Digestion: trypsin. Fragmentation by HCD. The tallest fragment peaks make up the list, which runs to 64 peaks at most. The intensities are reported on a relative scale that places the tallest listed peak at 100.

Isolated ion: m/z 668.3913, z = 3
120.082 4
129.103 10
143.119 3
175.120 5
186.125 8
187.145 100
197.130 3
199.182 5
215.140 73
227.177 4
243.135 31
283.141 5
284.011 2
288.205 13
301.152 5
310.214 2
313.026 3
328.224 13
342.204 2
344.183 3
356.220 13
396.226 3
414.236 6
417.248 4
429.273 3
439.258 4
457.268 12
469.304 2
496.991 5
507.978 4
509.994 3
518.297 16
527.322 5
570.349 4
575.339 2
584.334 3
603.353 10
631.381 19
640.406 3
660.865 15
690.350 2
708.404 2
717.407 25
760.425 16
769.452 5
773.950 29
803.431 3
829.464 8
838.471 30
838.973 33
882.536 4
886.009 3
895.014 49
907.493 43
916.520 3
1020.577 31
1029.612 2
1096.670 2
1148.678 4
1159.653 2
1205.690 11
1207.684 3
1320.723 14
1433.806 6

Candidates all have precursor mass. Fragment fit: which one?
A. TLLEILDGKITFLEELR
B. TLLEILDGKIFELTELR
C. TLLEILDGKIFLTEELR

B; TLLEILDGKIFELTELR. Matched b and y ions: 20 for A, 23 for B and 21 for C.

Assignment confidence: 0.99
Fragment annotation:
m/z 120.082: F immonium
m/z 175.120: y1
m/z 186.125: int GK
m/z 187.145: a2
m/z 197.130: b2-H2O
m/z 199.182: int LL-CO
m/z 215.140: b2
m/z 227.177: int LL
m/z 243.135: int LE
m/z 288.205: y2
m/z 301.152: int DGK
m/z 310.214: b3-H2O
m/z 328.224: b3
m/z 342.204: int ILD
m/z 344.183: int ELT
m/z 356.220: int LLE
m/z 414.236: int LDGK
m/z 417.248: y3
m/z 429.273: a4
m/z 439.258: b4-H2O
m/z 457.268: b4
m/z 469.304: int LLEI
m/z 518.297: y4
m/z 570.349: b5
m/z 603.353: y10++
m/z 631.381: y5
m/z 660.865: y11++
m/z 708.404: y12-H2O++
m/z 717.407: y12++
m/z 760.425: y6
m/z 773.950: y13++
m/z 829.464: y14-H2O++
m/z 838.471: y14++
m/z 838.973: y14++ iso1
m/z 886.009: y15-H2O++
m/z 895.014: y15++
m/z 907.493: y7
m/z 1020.577: y8
m/z 1096.670: b10
m/z 1148.678: y9
m/z 1205.690: y10
m/z 1320.723: y11
m/z 1433.806: y12